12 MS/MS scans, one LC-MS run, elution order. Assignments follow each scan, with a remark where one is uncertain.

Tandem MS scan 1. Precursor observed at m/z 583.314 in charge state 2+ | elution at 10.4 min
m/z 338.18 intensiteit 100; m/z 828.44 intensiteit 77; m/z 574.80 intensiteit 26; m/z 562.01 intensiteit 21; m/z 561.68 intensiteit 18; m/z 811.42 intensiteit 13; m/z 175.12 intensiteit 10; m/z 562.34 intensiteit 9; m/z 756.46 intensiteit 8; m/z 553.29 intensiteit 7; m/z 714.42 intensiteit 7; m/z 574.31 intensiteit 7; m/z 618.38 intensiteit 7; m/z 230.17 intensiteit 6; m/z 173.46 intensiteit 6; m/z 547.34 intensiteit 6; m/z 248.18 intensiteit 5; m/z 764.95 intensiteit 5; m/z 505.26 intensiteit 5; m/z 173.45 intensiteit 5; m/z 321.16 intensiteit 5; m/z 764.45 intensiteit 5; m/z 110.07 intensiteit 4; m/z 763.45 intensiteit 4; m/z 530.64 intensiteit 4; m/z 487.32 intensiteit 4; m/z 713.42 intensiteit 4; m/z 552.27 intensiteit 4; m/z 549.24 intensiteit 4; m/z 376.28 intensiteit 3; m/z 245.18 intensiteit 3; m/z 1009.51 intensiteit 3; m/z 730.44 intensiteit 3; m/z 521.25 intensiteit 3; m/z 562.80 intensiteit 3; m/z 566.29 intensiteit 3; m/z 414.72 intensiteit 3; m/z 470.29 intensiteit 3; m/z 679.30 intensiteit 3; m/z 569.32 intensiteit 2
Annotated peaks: 175.12 (y1 +R), 338.18 (y2 +Y), 679.30 (y5 +PED), 487.32 (b2 +[TMT6plex]-TR), 713.42 (b4 +PE), 828.44 (b5 +D), 414.72 (b5 2+), 321.16 (y2-NH3), 470.29 (b2-NH3), 811.42 (b5-NH3), 574.31 (parent-H2O 2+), 574.80 (parent-NH3 2+), 230.17 (tag ion)
Interpretation: [TMT6plex]-TRPEDYR
Est. probability: 0.90
Mods: a TMT 6/10/11-plex tag on the N-terminus | Bonds covered: 4 of 6

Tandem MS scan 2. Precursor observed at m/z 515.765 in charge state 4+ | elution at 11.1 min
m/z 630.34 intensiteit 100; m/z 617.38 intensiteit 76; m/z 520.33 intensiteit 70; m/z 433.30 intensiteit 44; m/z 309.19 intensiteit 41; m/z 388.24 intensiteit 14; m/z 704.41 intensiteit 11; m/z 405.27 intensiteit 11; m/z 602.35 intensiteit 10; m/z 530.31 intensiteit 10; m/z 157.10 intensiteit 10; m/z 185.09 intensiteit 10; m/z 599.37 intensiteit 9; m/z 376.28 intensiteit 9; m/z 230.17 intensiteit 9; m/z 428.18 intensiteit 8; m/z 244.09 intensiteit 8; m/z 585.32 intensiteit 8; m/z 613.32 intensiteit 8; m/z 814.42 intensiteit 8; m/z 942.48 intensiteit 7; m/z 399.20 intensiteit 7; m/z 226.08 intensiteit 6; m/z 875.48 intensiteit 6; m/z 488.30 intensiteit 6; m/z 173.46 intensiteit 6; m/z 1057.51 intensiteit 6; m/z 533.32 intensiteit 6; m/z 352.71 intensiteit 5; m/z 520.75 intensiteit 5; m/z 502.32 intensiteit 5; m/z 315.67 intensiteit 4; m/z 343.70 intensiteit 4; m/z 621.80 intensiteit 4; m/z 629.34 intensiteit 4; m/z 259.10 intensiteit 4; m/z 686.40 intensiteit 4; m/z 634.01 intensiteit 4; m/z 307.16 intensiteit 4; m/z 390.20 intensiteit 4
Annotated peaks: 376.28 (y1 +K[TMT6plex]), 433.30 (y2 +G), 520.33 (y3 +S), 617.38 (y4 +P), 309.19 (y4 2+), 704.41 (y5 +S), 352.71 (y5 2+), 875.48 (y7 +GN), 388.24 (b2 +[TMT6plex]-GT), 630.34 (b4 +QN), 814.42 (b6 +PS), 942.48 (b7 +Q), 1057.51 (b8 +D), 502.32 (y3-H2O), 599.37 (y4-H2O), 686.40 (y5-H2O), 343.70 (y5-H2O 2+), 613.32 (b4-NH3), 488.30 (a3), 602.35 (a4), 157.10 (PS-CO internal), 185.09 (PS internal), 244.09 (QD internal), 259.10 (GNS internal), 428.18 (PSQD internal), 230.17 (tag ion)
Interpretation: [TMT6plex]-GTQNPSQDQGNSPSGK[TMT6plex]
Est. probability: 0.99
Mods: a TMT 6/10/11-plex tag on the N-terminus and a TMT 6/10/11-plex tag on K16 | Bonds covered: 11 of 15

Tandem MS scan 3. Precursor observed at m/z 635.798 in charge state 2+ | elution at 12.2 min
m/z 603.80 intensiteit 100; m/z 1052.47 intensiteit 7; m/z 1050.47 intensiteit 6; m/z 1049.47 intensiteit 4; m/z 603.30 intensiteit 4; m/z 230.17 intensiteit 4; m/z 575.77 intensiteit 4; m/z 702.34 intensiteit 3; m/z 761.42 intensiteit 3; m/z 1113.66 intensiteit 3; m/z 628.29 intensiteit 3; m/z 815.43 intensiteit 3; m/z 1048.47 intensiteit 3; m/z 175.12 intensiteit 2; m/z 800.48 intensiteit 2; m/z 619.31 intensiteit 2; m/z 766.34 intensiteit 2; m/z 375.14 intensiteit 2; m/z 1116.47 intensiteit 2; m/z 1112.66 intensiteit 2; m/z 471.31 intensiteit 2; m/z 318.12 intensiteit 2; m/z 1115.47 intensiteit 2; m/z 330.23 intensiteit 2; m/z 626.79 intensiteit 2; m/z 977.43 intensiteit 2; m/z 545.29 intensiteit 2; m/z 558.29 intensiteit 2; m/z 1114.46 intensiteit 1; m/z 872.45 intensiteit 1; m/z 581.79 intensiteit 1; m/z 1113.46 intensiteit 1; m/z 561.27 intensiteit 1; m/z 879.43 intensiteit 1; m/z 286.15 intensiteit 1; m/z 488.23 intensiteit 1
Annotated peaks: 175.12 (y1 +R), 619.31 (b4), 766.34 (b5 +M[Oxidation]), 879.43 (b6 +I), 318.12 (y2-NH3), 375.14 (y3-NH3), 488.23 (y4-NH3), 702.34 (b5-CH4SO), 815.43 (b6-CH4SO), 872.45 (b7-CH4SO), 603.80 (parent-CH4SO 2+), 626.79 (parent-H2O 2+), 230.17 (tag ion)
Interpretation: [TMT6plex]-GC[Carbamidomethyl]TAM[Oxidation]IGC[Carbamidomethyl]R
Est. probability: 0.90
Mods: a TMT 6/10/11-plex tag on the N-terminus, carbamidomethylation on C2, oxidation on M5 and carbamidomethylation on C8 | Bonds covered: 4 of 8

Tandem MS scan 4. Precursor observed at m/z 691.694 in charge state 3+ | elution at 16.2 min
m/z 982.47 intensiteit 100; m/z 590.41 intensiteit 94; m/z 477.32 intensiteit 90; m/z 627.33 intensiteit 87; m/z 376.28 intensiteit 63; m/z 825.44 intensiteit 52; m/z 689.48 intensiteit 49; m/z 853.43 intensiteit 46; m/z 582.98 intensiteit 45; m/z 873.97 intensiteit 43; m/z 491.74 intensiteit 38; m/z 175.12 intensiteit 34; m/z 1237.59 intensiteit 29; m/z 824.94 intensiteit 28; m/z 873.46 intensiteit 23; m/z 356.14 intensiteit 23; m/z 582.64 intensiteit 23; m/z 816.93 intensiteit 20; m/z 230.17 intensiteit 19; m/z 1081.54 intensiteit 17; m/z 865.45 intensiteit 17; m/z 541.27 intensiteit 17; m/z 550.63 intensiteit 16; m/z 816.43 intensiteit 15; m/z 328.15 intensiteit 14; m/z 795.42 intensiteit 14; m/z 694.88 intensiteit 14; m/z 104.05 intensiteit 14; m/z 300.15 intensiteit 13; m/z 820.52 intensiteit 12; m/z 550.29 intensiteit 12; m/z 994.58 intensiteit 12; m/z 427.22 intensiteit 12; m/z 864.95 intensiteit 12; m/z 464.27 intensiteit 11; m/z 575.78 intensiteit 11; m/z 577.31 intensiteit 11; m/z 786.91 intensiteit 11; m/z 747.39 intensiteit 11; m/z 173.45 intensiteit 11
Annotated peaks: 175.12 (y1 +R), 694.88 (y12 2+), 824.94 (y14 2+ +PY), 873.46 (y15 2+ +P), 582.64 (y15 3+), 328.15 (b3 +[Acetyl]-GDL), 816.43 (y14-NH3 2+), 864.95 (y15-NH3 2+), 300.15 (a3), 582.98 (y15 3+ M+1), 816.93 (y14-NH3 2+ M+1), 825.44 (y14 2+ M+1), 865.45 (y15-NH3 2+ M+1), 873.97 (y15 2+ M+1)
Interpretation: [Acetyl]-GDLPPYPERPAQQPPGRR
Est. probability: 0.60

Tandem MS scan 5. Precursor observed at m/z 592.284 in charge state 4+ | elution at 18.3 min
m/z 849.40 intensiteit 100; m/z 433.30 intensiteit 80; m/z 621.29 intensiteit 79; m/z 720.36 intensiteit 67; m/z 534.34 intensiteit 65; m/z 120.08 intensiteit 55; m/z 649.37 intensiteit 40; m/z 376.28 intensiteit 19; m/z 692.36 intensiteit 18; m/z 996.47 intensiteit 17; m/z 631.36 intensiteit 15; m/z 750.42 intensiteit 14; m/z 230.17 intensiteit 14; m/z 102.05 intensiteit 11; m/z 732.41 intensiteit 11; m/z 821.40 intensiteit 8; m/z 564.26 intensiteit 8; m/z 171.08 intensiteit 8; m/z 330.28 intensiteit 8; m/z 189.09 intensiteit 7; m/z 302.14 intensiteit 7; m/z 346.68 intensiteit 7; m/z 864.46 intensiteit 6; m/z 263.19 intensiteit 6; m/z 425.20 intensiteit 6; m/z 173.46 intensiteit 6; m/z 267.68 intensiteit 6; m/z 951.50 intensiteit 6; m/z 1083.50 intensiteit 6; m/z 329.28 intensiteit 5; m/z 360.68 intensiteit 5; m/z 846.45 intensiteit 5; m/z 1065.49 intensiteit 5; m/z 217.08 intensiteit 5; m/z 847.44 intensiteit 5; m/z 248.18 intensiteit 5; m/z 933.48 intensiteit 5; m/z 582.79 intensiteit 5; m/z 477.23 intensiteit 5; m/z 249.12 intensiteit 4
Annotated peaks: 376.28 (y1 +K[TMT6plex]), 433.30 (y2 +G), 534.34 (y3 +T), 267.68 (y3 2+), 649.37 (y4 +D), 750.42 (y5 +T), 864.46 (y6 +N), 951.50 (y7 +S), 477.23 (b2 +[TMT6plex]-SC[Carbamidomethyl]), 564.26 (b3 +S), 621.29 (b4 +G), 720.36 (b5 +V), 849.40 (b6 +E), 996.47 (b7 +F), 1083.50 (b8 +S), 631.36 (y4-H2O), 732.41 (y5-H2O), 846.45 (y6-H2O), 847.44 (y6-NH3), 933.48 (y7-H2O), 582.79 (y10-H2O 2+), 1065.49 (b8-H2O), 692.36 (a5), 821.40 (a6), 171.08 (ST-H2O internal), 189.09 (ST internal), 217.08 (TD internal), 102.05 (E immonium), 120.08 (F immonium), 230.17 (tag ion)
Interpretation: [TMT6plex]-SC[Carbamidomethyl]SGVEFSTSGSSNTDTGK[TMT6plex]
Est. probability: 0.99
Mods: a TMT 6/10/11-plex tag on the N-terminus, carbamidomethylation on C2 and a TMT 6/10/11-plex tag on K19 | Bonds covered: 14 of 18

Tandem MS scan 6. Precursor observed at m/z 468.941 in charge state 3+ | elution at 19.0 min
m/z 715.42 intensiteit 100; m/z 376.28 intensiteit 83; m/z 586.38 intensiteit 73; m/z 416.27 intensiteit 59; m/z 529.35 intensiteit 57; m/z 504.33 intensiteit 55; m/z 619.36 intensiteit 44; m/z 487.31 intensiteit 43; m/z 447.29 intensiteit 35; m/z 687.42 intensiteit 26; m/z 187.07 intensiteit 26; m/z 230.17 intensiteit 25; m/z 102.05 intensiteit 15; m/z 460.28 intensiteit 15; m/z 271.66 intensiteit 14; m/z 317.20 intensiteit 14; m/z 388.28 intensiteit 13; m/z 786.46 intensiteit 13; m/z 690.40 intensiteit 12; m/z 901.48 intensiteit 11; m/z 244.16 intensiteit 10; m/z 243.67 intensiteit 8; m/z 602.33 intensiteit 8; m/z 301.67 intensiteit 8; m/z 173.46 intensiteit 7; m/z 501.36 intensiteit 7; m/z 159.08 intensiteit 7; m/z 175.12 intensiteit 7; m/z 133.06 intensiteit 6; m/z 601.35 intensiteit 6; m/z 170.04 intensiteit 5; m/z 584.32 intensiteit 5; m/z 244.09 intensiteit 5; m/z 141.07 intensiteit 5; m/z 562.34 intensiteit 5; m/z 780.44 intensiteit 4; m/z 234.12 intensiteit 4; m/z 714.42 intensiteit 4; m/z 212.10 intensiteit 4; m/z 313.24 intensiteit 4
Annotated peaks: 376.28 (y1 +K[TMT6plex]), 504.33 (y2 +Q), 619.36 (y3 +D), 690.40 (y4 +A), 317.20 (b1 +[TMT6plex]-S), 416.27 (b2 +V), 529.35 (b3 +L), 586.38 (b4 +G), 715.42 (b5 +E), 786.46 (b6 +A), 901.48 (b7 +D), 487.31 (y2-NH3), 244.16 (y2-NH3 2+), 601.35 (y3-H2O), 602.33 (y3-NH3), 301.67 (y3-NH3 2+), 388.28 (a2), 501.36 (a3), 687.42 (a5), 159.08 (GE-CO internal), 187.07 (GE internal), 244.09 (DQ internal), 102.05 (E immonium), 230.17 (tag ion)
Interpretation: [TMT6plex]-SVLGEADQK[TMT6plex]
Est. probability: 0.99
Mods: a TMT 6/10/11-plex tag on the N-terminus and a TMT 6/10/11-plex tag on K9 | Bonds covered: 8 of 8

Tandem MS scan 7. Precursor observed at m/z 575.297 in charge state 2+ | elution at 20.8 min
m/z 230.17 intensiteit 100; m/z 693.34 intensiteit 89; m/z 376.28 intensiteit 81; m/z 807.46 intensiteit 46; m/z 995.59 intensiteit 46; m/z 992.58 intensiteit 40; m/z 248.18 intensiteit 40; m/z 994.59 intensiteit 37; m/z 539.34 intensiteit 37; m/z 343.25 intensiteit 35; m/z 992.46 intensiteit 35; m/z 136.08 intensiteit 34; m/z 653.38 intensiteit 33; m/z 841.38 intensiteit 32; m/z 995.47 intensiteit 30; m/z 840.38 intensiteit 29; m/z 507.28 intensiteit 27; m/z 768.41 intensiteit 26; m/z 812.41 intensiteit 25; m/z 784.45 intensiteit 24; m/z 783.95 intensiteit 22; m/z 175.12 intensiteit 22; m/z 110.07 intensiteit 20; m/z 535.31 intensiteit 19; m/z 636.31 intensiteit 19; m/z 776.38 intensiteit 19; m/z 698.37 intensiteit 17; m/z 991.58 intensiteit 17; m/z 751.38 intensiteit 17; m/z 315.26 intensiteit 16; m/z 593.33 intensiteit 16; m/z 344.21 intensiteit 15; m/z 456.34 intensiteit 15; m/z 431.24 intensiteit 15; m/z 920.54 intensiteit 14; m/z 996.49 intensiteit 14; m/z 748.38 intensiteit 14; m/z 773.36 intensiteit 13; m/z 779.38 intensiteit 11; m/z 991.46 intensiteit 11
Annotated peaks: 175.12 (y1 +R), 773.36 (y6), 535.31 (b3 +[TMT6plex]-FSA), 698.37 (b4 +Y), 812.41 (b5 +N), 136.08 (Y immonium), 230.17 (tag ion)
Interpretation: [TMT6plex]-FSAYNYR
Est. probability: 0.90
Mods: a TMT 6/10/11-plex tag on the N-terminus | Bonds covered: 5 of 6
Apparently also in the isolation window: [TMT6plex]-NYEGM[Oxidation]IDNYK[TMT6plex], 3+, precursor 574.29. Ions: 376.28 (y1), 507.28 (b2), 539.34 (y2), 653.38 (y3), 693.34 (b4), 768.41 (y4), 840.38 (b5)

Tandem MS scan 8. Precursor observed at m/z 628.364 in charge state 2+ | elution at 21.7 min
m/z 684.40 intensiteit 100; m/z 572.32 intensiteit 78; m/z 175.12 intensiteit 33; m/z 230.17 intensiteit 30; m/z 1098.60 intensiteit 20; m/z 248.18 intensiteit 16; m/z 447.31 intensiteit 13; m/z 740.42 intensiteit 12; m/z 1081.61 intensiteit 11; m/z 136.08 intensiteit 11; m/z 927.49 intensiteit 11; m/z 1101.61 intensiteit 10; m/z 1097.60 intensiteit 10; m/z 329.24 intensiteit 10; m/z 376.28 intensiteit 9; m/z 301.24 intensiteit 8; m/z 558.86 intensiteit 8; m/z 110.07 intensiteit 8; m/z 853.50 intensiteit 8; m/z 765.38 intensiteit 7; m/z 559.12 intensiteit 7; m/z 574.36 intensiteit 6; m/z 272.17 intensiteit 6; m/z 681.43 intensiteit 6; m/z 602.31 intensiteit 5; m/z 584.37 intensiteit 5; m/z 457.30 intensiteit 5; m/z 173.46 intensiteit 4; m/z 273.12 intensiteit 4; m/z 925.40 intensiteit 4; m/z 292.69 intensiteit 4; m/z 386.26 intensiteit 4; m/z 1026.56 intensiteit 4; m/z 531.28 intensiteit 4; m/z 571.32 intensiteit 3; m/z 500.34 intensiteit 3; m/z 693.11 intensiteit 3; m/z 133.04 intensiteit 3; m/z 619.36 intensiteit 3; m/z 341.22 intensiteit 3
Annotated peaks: 175.12 (y1 +R), 684.40 (y6), 927.49 (y9 +GAD), 329.24 (b1 +[TMT6plex]-V), 386.26 (b2 +G), 457.30 (b3 +A), 572.32 (b4 +D), 740.42 (b6 +PA), 853.50 (b7 +L), 1081.61 (b9 +LD), 273.12 (y2-NH3), 301.24 (a1), 619.36 (parent-H2O 2+), 230.17 (tag ion)
Interpretation: [TMT6plex]-VGADPALLDR
Est. probability: 0.99
Mods: a TMT 6/10/11-plex tag on the N-terminus | Bonds covered: 7 of 9

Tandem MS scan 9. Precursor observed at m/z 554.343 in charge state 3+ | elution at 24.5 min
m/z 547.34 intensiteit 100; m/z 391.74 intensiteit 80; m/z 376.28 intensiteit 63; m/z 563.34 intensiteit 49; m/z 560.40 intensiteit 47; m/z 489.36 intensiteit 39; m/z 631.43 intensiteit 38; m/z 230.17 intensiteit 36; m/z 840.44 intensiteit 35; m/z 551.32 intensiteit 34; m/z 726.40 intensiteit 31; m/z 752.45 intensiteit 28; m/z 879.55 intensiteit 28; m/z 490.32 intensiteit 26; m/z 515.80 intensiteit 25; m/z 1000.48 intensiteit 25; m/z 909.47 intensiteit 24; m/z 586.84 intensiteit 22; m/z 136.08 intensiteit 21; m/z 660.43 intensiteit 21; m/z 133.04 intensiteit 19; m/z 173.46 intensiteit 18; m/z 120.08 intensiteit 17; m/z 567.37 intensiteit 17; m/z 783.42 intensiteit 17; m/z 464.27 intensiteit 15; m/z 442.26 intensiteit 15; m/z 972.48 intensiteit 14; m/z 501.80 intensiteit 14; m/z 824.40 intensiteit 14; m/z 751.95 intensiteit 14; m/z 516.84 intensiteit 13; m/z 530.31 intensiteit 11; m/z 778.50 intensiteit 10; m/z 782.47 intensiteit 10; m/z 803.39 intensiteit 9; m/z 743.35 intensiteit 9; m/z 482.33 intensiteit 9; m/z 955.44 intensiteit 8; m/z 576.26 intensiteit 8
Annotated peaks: 376.28 (y1 +K[TMT6plex]), 489.36 (y2 +L), 560.40 (y3 +A), 631.43 (y4 +A), 778.50 (y5 +F), 879.55 (y6 +T), 782.47 (b5), 391.74 (b5 2+), 442.26 (b6 2+ +T), 515.80 (b7 2+ +F), 551.32 (b8 2+ +A), 586.84 (b9 2+ +A), 482.33 (b2-NH3), 120.08 (F immonium), 230.17 (tag ion)
Interpretation: [TMT6plex]-RIPADTFAALK[TMT6plex]
Est. probability: 0.99
Mods: a TMT 6/10/11-plex tag on the N-terminus and a TMT 6/10/11-plex tag on K11 | Bonds covered: 6 of 10
Apparently also in the isolation window: [TMT6plex]-SFVYGGC[Carbamidomethyl]LGNK[TMT6plex], 3+, precursor 553.97. Ions: 464.27 (b2), 490.32 (y2), 547.34 (y3), 563.34 (b3), 660.43 (y4), 726.40 (b4), 783.42 (b5), 840.44 (b6), 1000.48 (b7)

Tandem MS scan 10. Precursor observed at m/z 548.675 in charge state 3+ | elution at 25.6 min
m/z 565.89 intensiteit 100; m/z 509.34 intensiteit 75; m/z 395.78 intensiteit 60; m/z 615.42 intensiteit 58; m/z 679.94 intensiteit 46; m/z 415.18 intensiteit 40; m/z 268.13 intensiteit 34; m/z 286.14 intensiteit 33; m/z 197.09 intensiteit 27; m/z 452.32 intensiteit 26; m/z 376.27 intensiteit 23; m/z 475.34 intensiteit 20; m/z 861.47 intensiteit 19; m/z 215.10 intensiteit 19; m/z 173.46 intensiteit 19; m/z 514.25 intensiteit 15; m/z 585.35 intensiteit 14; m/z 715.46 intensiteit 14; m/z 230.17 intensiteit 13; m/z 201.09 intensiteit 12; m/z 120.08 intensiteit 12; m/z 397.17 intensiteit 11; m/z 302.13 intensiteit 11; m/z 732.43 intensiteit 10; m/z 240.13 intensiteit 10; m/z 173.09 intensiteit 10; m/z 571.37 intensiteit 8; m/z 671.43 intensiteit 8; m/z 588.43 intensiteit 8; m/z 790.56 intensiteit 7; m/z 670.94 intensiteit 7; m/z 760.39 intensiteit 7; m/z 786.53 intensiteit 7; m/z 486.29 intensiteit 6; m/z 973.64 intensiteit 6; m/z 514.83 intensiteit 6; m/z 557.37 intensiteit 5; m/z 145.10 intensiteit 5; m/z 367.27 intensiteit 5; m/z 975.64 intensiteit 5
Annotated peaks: 376.27 (y1 +K[TMT6plex]), 367.27 (y2 2+ +K[TMT6plex]), 790.56 (y3 +G), 395.78 (y3 2+), 452.32 (y4 2+ +I), 509.34 (y5 2+ +N), 565.89 (y6 2+ +L), 615.42 (y7 2+ +V), 679.94 (y8 2+ +E), 715.46 (y9 2+ +A), 215.10 (b2 +[Acetyl]-AT), 286.14 (b3 +A), 415.18 (b4 +E), 514.25 (b5 +V), 557.37 (y6-NH3 2+), 670.94 (y8-H2O 2+), 671.43 (y8-NH3 2+), 197.09 (b2-H2O), 268.13 (b3-H2O), 397.17 (b4-H2O), 145.10 (TA-CO internal), 173.09 (TA internal), 201.09 (AE internal), 302.13 (TAE internal), 230.17 (tag ion)
Interpretation: [Acetyl]-ATAEVLNIGK[TMT6plex]K[TMT6plex]
Est. probability: 0.99
Mods: acetylation on the N-terminus, a TMT 6/10/11-plex tag on K10 and a TMT 6/10/11-plex tag on K11 | Bonds covered: 9 of 10
Apparently also in the isolation window: [TMT6plex]-QAGVFEPTIVK[TMT6plex], 3+, precursor 549.67. Ions: 475.34 (y2), 486.29 (b3), 585.35 (b4), 588.43 (y3), 732.43 (b5), 786.53 (y5), 861.47 (b6)

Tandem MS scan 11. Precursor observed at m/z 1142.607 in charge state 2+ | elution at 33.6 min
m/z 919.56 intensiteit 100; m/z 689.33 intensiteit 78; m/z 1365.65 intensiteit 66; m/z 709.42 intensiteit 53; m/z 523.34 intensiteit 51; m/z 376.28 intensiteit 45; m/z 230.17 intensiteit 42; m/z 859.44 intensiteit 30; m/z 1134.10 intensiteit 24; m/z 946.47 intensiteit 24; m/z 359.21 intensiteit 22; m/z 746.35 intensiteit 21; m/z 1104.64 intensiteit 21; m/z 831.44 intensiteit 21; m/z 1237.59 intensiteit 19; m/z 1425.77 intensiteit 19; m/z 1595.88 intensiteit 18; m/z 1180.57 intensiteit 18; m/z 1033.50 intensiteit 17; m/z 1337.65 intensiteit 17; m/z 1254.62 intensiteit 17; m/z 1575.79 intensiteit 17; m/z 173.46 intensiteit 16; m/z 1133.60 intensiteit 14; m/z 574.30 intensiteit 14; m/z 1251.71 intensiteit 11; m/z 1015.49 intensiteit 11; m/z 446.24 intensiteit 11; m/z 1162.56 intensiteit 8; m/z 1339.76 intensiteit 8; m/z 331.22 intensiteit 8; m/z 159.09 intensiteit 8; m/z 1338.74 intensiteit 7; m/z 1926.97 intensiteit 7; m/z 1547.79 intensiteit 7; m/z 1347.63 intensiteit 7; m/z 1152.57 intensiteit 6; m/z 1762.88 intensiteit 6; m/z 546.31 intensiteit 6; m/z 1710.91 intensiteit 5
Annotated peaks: 376.28 (y1 +K[TMT6plex]), 523.34 (y2 +F), 709.42 (y3 +W), 919.56 (y5 +PL), 1104.64 (y7 +GQ), 1251.71 (y8 +F), 1338.74 (y9 +S), 1425.77 (y10 +S), 1595.88 (y12 +GL), 1710.91 (y13 +D), 359.21 (b1 +[TMT6plex]-E), 446.24 (b2 +S), 574.30 (b3 +Q), 689.33 (b4 +D), 746.35 (b5 +G), 859.44 (b6 +L), 946.47 (b7 +S), 1033.50 (b8 +S), 1180.57 (b9 +F), 1237.59 (b10 +G), 1365.65 (b11 +Q), 1575.79 (b13 +PL), 1015.49 (b8-H2O), 1162.56 (b9-H2O), 1347.63 (b11-H2O), 331.22 (a1), 546.31 (a3), 831.44 (a6), 1152.57 (a9), 1337.65 (a11), 1547.79 (a13), 1133.60 (parent-H2O 2+), 1134.10 (parent-NH3 2+), 159.09 (W immonium), 230.17 (tag ion)
Interpretation: [TMT6plex]-ESQDGLSSFGQPLWFK[TMT6plex]
Est. probability: 0.99
Mods: a TMT 6/10/11-plex tag on the N-terminus and a TMT 6/10/11-plex tag on K16 | Bonds covered: 14 of 15

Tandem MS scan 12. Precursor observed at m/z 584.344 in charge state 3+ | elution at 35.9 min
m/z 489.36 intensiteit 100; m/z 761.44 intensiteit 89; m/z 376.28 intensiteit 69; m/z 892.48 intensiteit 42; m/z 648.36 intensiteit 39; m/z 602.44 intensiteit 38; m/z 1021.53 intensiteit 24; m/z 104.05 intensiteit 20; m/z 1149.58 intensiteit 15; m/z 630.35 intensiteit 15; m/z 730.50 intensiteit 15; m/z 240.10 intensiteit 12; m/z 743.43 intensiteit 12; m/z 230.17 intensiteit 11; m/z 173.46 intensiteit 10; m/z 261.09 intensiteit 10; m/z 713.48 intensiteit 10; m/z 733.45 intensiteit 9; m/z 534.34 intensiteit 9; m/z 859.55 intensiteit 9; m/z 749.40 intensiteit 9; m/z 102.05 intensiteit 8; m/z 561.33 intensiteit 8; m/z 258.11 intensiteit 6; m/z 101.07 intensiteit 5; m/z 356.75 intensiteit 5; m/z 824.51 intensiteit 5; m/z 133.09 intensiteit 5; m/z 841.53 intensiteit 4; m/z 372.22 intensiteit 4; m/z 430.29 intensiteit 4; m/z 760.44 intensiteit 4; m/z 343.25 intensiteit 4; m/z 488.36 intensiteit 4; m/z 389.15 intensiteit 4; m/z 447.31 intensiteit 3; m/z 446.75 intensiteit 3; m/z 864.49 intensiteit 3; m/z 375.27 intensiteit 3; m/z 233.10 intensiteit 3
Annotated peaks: 376.28 (y1 +K[TMT6plex]), 489.36 (y2 +L), 602.44 (y3 +L), 730.50 (y4 +Q), 859.55 (y5 +E), 343.25 (b1 +[TMT6plex]-L), 430.29 (b2 +S), 561.33 (b3 +M), 648.36 (b4 +S), 761.44 (b5 +L), 892.48 (b6 +M), 1021.53 (b7 +E), 1149.58 (b8 +Q), 713.48 (y4-NH3), 841.53 (y5-H2O), 630.35 (b4-H2O), 743.43 (b5-H2O), 733.45 (a5), 864.49 (a6), 233.10 (ME-CO internal), 240.10 (EQ-H2O internal), 258.11 (EQ internal), 261.09 (ME internal), 389.15 (MEQ internal), 101.07 (Q immonium), 102.05 (E immonium), 104.05 (M immonium), 230.17 (tag ion)
Interpretation: [TMT6plex]-LSMSLMEQLLK[TMT6plex]
Est. probability: 0.99
Mods: a TMT 6/10/11-plex tag on the N-terminus and a TMT 6/10/11-plex tag on K11 | Bonds covered: 10 of 10

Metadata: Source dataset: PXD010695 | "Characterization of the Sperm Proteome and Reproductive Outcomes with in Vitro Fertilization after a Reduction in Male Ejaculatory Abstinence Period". Organism(s): Homo sapiens. Sperm proteins digested with trypsin; label-free LC-MS/MS proteomics and analysis of lysine modifications (trimethyl, butyryl, propionyl, malonyl). Experimental condition: material: sperm from semen; clinical group: normal. enzyme=trypsin. Setup: Orbitrap Fusion, HCD.